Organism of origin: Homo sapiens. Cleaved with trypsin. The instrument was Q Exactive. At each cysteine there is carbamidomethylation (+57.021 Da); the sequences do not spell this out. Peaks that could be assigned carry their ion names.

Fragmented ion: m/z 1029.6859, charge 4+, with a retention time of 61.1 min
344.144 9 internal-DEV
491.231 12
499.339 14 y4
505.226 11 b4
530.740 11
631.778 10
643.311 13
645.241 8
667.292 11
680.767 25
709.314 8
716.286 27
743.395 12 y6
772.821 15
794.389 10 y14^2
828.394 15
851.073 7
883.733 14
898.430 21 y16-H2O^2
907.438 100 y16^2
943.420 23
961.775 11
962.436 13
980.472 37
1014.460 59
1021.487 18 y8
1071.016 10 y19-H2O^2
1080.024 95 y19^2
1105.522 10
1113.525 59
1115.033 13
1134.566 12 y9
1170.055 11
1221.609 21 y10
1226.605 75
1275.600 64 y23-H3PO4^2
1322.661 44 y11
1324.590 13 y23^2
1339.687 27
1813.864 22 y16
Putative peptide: IFDEVMGCFSDS[+79.9663]PPQS[+79.9663]PTFPEAGHTSLYDEDKVPR
Conf.: 65%
Alternative assignments: IFDEVMGCFS[+79.9663]DSPPQS[+79.9663]PTFPEAGHTSLYDEDKVPR, 20%
Protein: Acetyl-CoA carboxylase 1 (ACACA, Q13085)